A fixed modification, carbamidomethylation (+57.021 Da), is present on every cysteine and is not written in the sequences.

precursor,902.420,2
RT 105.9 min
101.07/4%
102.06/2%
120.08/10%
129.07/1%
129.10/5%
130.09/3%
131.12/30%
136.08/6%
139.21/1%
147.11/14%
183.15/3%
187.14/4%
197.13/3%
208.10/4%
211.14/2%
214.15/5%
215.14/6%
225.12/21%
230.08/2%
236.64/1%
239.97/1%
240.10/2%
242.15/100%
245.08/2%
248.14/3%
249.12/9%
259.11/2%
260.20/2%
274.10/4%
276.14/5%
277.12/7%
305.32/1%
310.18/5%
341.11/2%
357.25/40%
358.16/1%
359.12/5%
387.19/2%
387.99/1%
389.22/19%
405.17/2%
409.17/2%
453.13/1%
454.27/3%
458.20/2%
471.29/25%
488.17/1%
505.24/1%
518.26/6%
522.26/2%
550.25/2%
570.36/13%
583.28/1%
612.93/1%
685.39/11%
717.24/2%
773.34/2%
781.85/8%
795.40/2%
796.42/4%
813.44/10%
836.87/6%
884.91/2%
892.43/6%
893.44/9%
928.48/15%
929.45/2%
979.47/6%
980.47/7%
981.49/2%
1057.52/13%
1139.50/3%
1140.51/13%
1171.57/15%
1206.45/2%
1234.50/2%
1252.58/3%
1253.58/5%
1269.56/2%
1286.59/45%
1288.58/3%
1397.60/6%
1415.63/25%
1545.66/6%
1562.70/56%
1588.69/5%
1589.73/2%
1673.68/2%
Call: IQFEN[Deamidated]NEDQDVNPLK - fairly high, 95%
PTMs: deamidation on N5; Chemical formula: C77H118N20O30; Theoretical neutral mass: 1802.8323 Da; Intensity explained: 75%; Protein match: Elongator complex protein 1 (ELP1, O95163); Position in protein: 488-502; Order taken from the database: I1-Q2
Peaks accounted for: {"101.07": "imm. Q", "102.06": "imm. E", "120.08": "imm. F", "129.10": "y1-H2O", "130.09": "y1-NH3", "147.11": "y1", "183.15": "int PL-CO", "211.14": "int PL", "214.15": "a2", "225.12": "b2-NH3", "230.08": "int N[Deamidated]N", "242.15": "b2", "245.08": "int EN[Deamidated]", "248.14": "int QF-CO", "249.12": "int FE-CO", "259.11": "int FE-H2O", "260.20": "y2", "276.14": "int QF", "277.12": "int FE", "341.11": "int EN[Deamidated]N-H2O", "357.25": "y3", "359.12": "int EN[Deamidated]N", "389.22": "b3", "405.17": "int QFE", "454.27": "y4-NH3", "471.29": "y4", "488.17": "int EN[Deamidated]NE", "518.26": "b4", "570.36": "y5", "685.39": "y6", "773.34": "y13-NH3^2", "781.85": "y13^2", "796.42": "y7-NH3", "813.44": "y7", "836.87": "y14-H2O^2", "928.48": "y8", "1057.52": "y9", "1171.57": "y10", "1234.50": "b10", "1269.56": "y11-NH3", "1286.59": "y11", "1415.63": "y12", "1562.70": "y13"}

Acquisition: The sample under study is from Homo sapiens. Recorded for this sample: strain: MCF7; material: cell line. Peptides were generated by digestion with trypsin. Fragmentation was done with HCD.